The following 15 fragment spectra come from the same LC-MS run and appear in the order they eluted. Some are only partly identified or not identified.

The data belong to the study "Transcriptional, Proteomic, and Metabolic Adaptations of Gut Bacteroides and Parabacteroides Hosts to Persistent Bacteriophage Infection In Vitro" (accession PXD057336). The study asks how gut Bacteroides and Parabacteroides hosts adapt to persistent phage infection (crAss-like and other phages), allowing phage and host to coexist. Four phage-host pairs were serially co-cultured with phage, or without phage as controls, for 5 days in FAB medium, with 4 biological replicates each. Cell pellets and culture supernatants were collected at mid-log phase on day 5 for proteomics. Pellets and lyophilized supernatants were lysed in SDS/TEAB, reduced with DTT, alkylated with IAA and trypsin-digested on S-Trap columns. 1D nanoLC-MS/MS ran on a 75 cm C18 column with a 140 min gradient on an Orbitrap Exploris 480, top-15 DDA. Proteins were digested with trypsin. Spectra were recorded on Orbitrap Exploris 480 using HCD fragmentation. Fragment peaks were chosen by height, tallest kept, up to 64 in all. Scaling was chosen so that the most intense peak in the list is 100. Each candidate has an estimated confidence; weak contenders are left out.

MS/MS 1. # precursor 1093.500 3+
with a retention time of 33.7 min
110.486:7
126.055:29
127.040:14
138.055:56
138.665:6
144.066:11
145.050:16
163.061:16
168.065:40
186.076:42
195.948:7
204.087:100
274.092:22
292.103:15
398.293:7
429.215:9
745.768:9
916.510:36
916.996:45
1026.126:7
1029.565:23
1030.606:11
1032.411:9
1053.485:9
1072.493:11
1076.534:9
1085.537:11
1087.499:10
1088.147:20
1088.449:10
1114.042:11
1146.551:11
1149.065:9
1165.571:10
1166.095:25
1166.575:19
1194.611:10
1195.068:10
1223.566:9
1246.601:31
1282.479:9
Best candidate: unassigned

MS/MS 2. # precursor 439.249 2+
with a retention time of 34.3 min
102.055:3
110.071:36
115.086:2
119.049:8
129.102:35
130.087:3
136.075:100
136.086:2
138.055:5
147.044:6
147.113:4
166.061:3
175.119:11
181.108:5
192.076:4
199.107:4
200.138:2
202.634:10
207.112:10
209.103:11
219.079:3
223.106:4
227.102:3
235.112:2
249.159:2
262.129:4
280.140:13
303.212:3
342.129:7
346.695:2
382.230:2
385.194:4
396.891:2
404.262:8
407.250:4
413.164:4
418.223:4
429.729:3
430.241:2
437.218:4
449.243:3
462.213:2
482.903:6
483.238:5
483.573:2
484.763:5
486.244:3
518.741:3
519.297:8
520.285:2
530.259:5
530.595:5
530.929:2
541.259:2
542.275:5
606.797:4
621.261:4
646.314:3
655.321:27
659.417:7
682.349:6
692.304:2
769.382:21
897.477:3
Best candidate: no peptide assigned

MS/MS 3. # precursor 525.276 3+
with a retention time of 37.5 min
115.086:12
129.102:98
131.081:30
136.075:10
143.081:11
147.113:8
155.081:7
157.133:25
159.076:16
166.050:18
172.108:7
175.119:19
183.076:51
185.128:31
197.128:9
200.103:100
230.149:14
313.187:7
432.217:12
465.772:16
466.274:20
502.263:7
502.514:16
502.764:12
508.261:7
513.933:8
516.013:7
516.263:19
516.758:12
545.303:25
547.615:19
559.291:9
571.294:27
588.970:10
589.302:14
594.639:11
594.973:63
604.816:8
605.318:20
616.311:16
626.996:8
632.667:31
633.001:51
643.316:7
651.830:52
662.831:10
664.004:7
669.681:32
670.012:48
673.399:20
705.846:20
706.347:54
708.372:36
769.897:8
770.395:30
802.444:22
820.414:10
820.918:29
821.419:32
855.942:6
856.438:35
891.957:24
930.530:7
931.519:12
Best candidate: SAIANWEQKNERK
Est. probability: 0.95
Could also be: n/a
Intensity explained: 22% | Backbone bonds with an ion: 7 of 12
Explained peaks:
y_1-H2O 129.102
a_2 131.081
y_1 147.113
b_2 159.076
y_8++ 559.291
y_9++ 616.311
b_6 643.316
y_10++ 651.830
b_12-NH3++ 705.846
y_11++ 708.372
y_6 802.444

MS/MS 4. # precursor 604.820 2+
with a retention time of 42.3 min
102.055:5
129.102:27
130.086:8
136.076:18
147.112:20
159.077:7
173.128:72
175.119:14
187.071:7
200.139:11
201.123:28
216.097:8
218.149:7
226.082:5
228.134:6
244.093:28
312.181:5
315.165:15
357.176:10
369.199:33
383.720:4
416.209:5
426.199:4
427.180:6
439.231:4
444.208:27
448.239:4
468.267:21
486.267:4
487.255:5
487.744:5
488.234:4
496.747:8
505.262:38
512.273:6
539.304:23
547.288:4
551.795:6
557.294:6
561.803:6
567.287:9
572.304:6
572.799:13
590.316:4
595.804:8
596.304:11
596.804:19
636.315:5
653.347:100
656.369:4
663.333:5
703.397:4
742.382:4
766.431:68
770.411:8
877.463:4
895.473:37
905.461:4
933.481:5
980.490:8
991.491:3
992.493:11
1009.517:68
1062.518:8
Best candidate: no reliable match
A peptide near this m/z would explain some peaks: SLNEINAVGHR [z=2] - y_1 175.119, b_2 201.123, y_2 312.181, b_3 315.165, y_3 369.199, b_4 444.208, y_4 468.267, y_5 539.304, b_5 557.294, y_6 653.347, y_7 766.431, y_8 895.473, y_9 1009.517

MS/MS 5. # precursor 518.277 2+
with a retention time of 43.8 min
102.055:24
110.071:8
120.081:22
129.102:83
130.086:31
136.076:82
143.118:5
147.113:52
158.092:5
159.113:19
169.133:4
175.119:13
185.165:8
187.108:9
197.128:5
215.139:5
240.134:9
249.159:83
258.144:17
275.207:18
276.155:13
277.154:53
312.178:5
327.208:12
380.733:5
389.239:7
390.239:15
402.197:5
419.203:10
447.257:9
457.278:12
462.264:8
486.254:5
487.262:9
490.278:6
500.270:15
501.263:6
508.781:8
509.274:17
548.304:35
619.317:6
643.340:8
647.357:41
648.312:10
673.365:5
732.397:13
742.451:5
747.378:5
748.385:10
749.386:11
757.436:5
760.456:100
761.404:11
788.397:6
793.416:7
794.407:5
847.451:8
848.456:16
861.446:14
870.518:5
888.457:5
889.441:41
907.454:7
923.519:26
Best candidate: unknown
A peptide near this m/z would explain some peaks: LYLVTGDKK [z=2] - y_1 147.113, y_2 275.207, b_2 277.154, b_3 390.239, y_4 447.257, y_5 548.304, y_7 760.456, y_8 923.519

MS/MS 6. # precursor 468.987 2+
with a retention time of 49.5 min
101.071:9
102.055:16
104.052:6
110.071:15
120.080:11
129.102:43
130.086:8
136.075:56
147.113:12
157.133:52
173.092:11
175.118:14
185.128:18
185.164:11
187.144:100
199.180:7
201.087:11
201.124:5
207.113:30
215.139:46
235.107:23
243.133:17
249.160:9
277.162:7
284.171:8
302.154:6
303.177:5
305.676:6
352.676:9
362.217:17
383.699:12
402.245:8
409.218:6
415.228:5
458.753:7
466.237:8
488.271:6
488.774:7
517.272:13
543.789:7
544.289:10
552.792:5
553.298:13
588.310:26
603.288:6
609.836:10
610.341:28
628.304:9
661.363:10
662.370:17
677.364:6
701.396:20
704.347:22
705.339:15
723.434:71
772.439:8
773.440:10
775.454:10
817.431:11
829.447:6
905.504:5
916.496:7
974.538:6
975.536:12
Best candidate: not identified

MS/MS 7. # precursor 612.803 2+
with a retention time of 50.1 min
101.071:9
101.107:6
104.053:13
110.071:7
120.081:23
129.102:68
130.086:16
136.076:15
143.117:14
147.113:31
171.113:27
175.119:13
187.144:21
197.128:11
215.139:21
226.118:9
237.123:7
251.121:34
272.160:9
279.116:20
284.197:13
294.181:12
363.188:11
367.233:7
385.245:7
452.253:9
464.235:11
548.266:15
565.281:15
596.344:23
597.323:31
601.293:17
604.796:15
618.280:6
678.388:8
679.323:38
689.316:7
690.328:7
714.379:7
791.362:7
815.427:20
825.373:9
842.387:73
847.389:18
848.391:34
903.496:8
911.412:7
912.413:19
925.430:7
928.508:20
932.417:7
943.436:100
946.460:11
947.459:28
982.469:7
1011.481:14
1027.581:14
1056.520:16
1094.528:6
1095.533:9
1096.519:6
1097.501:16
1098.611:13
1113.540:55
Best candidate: KDEAQDMIFK
Est. probability: 0.60
Could also be: n/a
Explained peaks:
Imm-Q 101.071
a_1 101.107
Imm-M 104.053
Imm-F 120.081
y_1-H2O 129.102
y_1-NH3 130.086
y_1 147.113
b_2-H2O 226.118
y_2 294.181
y_9 1096.519
Looks chimeric with: MFVGTAAQEDR [z=2] - y_1 175.119, b_2 279.116, y_5 618.280, y_6 689.316, y_8 847.389, y_9 946.460

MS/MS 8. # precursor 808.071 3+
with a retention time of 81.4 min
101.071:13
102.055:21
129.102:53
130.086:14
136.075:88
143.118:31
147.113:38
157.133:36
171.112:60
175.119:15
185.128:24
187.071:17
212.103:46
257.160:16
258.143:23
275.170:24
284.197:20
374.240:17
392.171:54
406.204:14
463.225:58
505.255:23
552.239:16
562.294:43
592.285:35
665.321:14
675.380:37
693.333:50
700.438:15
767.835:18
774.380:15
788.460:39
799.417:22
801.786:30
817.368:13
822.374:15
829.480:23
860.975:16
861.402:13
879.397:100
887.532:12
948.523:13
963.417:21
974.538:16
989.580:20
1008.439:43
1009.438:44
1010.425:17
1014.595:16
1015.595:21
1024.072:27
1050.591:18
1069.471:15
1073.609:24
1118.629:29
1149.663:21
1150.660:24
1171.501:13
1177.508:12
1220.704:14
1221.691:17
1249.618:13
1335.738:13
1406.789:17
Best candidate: no confident match
A peptide near this m/z would explain some peaks: AVLPNPQDLGENYEGETSIGC(+57.02)R [z=3] - b_2 171.112, y_1 175.119, b_3 284.197, y_3 392.171, y_4 505.255, y_5 592.285, y_6 693.333, y_7 822.374, y_8 879.397, y_9 1008.439, y_10 1171.501

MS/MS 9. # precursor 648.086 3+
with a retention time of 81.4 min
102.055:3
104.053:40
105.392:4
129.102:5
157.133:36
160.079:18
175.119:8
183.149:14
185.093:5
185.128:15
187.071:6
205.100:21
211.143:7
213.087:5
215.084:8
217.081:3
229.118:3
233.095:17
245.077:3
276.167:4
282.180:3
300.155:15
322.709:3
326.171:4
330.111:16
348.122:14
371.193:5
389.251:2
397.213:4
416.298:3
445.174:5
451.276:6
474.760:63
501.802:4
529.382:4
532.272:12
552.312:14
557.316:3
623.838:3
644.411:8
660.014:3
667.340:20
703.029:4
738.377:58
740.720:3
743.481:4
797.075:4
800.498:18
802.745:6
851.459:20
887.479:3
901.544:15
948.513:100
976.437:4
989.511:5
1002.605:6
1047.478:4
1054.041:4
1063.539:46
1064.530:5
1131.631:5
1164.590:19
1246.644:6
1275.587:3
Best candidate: no reliable match
A peptide near this m/z would explain some peaks: MTDPIADYLTR [z=2] - y_1 175.119, b_2 233.095, y_2 276.167, b_3 348.122, y_3 389.251, b_4 445.174, y_4 552.312, y_5 667.340, y_6 738.377, y_7 851.459, y_8 948.513, y_9 1063.539, y_10 1164.590

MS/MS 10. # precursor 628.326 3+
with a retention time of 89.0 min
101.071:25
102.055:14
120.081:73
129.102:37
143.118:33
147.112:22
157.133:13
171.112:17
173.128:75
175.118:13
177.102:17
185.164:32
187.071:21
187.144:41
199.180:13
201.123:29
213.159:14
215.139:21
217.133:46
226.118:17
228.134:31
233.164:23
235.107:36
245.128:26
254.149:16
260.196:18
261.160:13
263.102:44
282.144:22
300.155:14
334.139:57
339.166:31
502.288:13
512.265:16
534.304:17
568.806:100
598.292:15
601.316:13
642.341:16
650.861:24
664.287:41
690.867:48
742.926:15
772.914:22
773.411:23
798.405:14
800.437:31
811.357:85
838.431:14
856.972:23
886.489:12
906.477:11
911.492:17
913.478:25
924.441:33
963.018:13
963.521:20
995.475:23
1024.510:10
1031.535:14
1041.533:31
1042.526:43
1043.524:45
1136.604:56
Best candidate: none found
A peptide near this m/z would explain some peaks: DFALFTDTDGR [z=2] - y_1 175.118, b_2 263.102, b_3 334.139, y_6 664.287, y_7 811.357, y_8 924.441, y_9 995.475

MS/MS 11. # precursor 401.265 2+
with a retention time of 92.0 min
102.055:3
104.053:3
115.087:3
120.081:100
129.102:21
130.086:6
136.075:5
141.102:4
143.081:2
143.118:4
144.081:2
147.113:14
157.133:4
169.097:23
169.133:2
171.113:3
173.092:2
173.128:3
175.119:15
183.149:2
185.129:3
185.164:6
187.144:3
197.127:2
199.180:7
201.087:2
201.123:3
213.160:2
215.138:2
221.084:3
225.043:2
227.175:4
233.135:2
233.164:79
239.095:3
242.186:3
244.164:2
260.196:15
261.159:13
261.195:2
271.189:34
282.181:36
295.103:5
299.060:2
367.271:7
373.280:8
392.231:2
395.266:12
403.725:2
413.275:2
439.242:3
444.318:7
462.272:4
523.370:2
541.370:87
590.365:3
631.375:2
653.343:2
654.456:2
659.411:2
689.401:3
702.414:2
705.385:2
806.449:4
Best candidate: FLPAILK
Est. probability: 0.95
Could also be: n/a
Intensity explained: 78% | Backbone bonds with an ion: 6 of 6
Explained peaks:
Imm-F 120.081
y_1-H2O 129.102
y_1-NH3 130.086
PA-CO internal 141.102
y_1 147.113
AI-CO internal 157.133
PA internal 169.097
AI internal 185.129
IL-CO internal 199.180
IL internal 227.175
a_2 233.164
y_2-H2O 242.186
y_2 260.196
b_2 261.159
y_5++ 271.189
LPA internal 282.181
y_3 373.280
LPAI internal 395.266
y_4 444.318
y_5 541.370
y_6 654.456

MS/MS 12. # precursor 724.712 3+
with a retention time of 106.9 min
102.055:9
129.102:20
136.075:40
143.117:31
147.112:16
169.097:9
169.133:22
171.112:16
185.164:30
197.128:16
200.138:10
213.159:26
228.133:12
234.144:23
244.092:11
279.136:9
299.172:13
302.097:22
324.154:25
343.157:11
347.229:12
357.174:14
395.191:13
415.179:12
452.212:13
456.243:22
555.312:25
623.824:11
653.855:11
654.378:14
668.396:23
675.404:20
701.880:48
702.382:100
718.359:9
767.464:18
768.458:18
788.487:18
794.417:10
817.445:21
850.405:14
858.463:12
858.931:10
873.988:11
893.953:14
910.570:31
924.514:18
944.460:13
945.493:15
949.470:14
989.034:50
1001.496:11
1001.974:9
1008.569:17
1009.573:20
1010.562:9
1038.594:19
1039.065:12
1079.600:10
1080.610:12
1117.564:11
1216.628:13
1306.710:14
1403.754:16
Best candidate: no peptide assigned
A peptide near this m/z would explain some peaks: VIVNEIVPPEAGYINTIISK [z=3] - y_1 147.112, b_2 213.159, y_2 234.144, y_3 347.229, b_5 555.312, b_6 668.396, y_6 675.404, b_7 767.464, y_7 788.487, y_9 1008.569

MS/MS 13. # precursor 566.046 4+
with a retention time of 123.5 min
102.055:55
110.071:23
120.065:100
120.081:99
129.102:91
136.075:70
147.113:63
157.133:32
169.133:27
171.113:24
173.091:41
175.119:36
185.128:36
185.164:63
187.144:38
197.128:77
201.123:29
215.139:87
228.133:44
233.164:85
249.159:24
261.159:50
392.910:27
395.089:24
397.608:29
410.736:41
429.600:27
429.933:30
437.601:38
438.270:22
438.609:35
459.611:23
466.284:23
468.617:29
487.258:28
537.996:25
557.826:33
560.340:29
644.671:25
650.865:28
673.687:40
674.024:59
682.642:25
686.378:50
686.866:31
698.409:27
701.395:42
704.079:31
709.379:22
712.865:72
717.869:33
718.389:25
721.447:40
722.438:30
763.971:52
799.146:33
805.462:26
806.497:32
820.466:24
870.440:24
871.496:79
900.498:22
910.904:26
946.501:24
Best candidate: not identified

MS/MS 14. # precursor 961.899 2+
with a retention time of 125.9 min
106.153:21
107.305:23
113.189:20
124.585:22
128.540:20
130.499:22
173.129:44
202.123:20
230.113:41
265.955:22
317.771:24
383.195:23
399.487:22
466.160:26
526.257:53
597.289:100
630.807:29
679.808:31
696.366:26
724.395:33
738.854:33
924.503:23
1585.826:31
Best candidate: no confident match

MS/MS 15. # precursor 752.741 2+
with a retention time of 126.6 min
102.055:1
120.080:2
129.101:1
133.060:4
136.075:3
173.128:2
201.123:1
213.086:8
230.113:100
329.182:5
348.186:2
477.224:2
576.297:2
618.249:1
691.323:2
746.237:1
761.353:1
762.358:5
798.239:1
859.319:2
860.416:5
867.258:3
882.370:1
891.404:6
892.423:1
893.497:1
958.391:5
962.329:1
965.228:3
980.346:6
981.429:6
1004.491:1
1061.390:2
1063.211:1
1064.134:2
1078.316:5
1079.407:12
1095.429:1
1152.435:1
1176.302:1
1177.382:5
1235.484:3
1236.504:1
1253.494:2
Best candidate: unassigned
A peptide near this m/z would explain some peaks: YDTMHGQFDGTIEADVENSK [z=3] - y_3 348.186, y_5 576.297, y_6 691.323, y_7 762.358, y_8 891.404, y_9 1004.491, b_10 1152.435, b_11 1253.494